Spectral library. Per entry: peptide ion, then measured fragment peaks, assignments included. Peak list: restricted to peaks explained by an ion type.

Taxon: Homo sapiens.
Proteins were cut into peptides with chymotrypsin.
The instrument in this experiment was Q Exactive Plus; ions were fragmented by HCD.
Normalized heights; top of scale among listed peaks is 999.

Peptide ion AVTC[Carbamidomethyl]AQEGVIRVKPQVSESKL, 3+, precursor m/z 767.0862
mz[133.043]=35(imm. C(cam))  mz[143.118]=999(a2)  mz[171.113]=579(b2)  mz[201.123]=36(int. VT)  mz[216.134]=101(int. SK)  mz[226.118]=45(int. PQ)
mz[234.090]=56(int. TC[Carbamidomethyl]-CO)  mz[260.196]=63(y2)  mz[262.085]=183(int. TC[Carbamidomethyl])  mz[272.160]=147(b3)  mz[325.186]=32(int. PQV)  mz[333.122]=71(int. TC[Carbamidomethyl]A)
mz[347.228]=108(y3)  mz[412.218]=38(int. PQVS)  mz[414.180]=34(b4-H2O)  mz[444.245]=38(y8++)  mz[541.262]=33(int. PQVSE)  mz[563.302]=79(y5)
mz[662.372]=37(y6)  mz[676.700]=75(y18+++)  mz[710.383]=344(y19+++)  mz[761.081]=99(precursor-H2O+++)  mz[761.417]=153(precursor-H2O+++ 13C)  mz[770.463]=150(y14++)
mz[834.983]=145(y15++)  mz[887.481]=261(y8)  mz[890.502]=66(y16-NH3++)  mz[899.014]=232(y16++)  mz[926.023]=41(y17-NH3++)  mz[934.532]=439(y17++)
mz[1006.039]=46(y18-NH3++)  mz[1014.549]=346(y18++)  mz[1056.070]=41(y19-H2O++)  mz[1056.564]=75(y19-NH3++)  mz[1065.073]=696(y19++)
How sure: 0.99

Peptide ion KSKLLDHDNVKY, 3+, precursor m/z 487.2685
mz[101.108]=74(a1)  mz[110.071]=126(imm. H)  mz[136.076]=999(imm. Y)  mz[182.081]=938(y1)  mz[198.123]=80(b2-H2O)  mz[216.134]=203(b2)
mz[228.171]=91(int. VK)  mz[230.077]=95(int. DN)  mz[253.092]=73(int. DH)  mz[293.150]=87(y2-NH3)  mz[310.176]=346(y2)  mz[311.210]=68(int. SKL-H2O)
mz[329.218]=90(int. SKL)  mz[388.191]=110(y6++)  mz[460.746]=80(b8-NH3++)  mz[466.204]=69(int. HDNV)  mz[469.258]=148(b8++)  mz[481.261]=88(precursor-H2O+++)
mz[481.593]=532(precursor-NH3+++)  mz[517.273]=79(b9-H2O++)  mz[517.767]=321(b9-NH3++)  mz[523.285]=70(y4)  mz[526.280]=569(b9++)  mz[558.789]=117(y9++)
mz[566.810]=97(b10-H2O++)  mz[567.303]=247(b10-NH3++)  mz[575.814]=428(b10++)  mz[622.834]=90(y10++)  mz[631.352]=68(b11-NH3++)  mz[638.314]=132(y5)
mz[639.862]=132(b11++)  mz[640.359]=145(b11++ 13C)  mz[657.344]=63(y11-H2O++)  mz[657.837]=88(y11-NH3++)  mz[666.348]=276(y11++)  mz[685.421]=118(b6)
mz[775.369]=99(y6)  mz[890.393]=81(y7)  mz[1150.624]=116(b10)
How sure: 0.99

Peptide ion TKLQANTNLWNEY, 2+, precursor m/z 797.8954
mz[102.055]=114(imm. E)  mz[136.076]=368(imm. Y)  mz[159.091]=999(imm. W)  mz[182.081]=325(y1)  mz[230.150]=292(b2)  mz[293.112]=791(y2-H2O)
mz[311.123]=121(y2)  mz[325.222]=94(b3-H2O)  mz[343.234]=123(b3)  mz[425.164]=161(y3)  mz[430.170]=164(int. WNE)  mz[443.224]=88(int. NTNL)
mz[454.264]=98(b4-NH3)  mz[471.290]=145(b4)  mz[542.328]=108(b5)  mz[634.323]=123(b11-NH3++)  mz[642.833]=98(b11++)  mz[707.354]=97(b12++)
mz[871.465]=223(b8)  mz[966.527]=109(b9-H2O)  mz[967.522]=183(b9-NH3)  mz[984.545]=587(b9)  mz[1153.584]=105(b10-NH3)  mz[1170.620]=203(b10)
mz[1284.667]=147(b11)
How sure: 0.99

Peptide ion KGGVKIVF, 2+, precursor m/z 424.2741
mz[120.081]=999(imm. F)  mz[166.086]=849(y1)  mz[169.097]=257(b2-NH3)  mz[186.124]=795(b2)  mz[265.154]=414(y2)  mz[285.191]=252(int. GVK)
mz[325.190]=123(b4-NH3)  mz[333.221]=263(b7-NH3++)  mz[341.734]=281(b7++)  mz[342.211]=255(b4)  mz[415.762]=257(precursor-NH3++)  mz[470.308]=314(b5)
mz[555.397]=150(a6)  mz[565.383]=288(b6-H2O)  mz[583.393]=291(b6)  mz[719.445]=184(y7)
How sure: 0.99

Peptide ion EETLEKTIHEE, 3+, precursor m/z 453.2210
mz[102.055]=999(a1)  mz[110.071]=831(imm. H)  mz[231.097]=232(a2)  mz[241.082]=777(b2-H2O)  mz[259.092]=703(b2)  mz[352.195]=285(int. TIH)
mz[378.697]=287(y6++)  mz[414.161]=771(y3)  mz[434.211]=762(y7-H2O++)  mz[499.759]=581(y8++)  mz[550.286]=483(y9++)  mz[628.291]=653(y5)
mz[756.385]=471(y6)  mz[885.423]=312(y7)
How sure: 0.99

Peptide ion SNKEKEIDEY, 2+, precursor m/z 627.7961
mz[136.076]=562(imm. Y)  mz[182.081]=999(y1)  mz[185.056]=192(b2-NH3)  mz[202.082]=296(b2)  mz[217.082]=258(int. DE-CO)  mz[245.077]=698(int. DE)
mz[293.111]=839(y2-H2O)  mz[330.177]=229(b3)  mz[358.683]=158(b6++)  mz[459.222]=292(b4)  mz[472.735]=418(b8++)  mz[518.747]=180(y8-NH3++)
mz[527.259]=177(y8++)  mz[537.258]=323(b9++)  mz[619.281]=181(precursor-NH3++)  mz[698.335]=200(b6-H2O)  mz[716.357]=233(b6)  mz[829.430]=287(b7)
mz[925.408]=323(y7)  mz[944.462]=328(b8)  mz[1073.506]=227(b9)
How sure: 0.99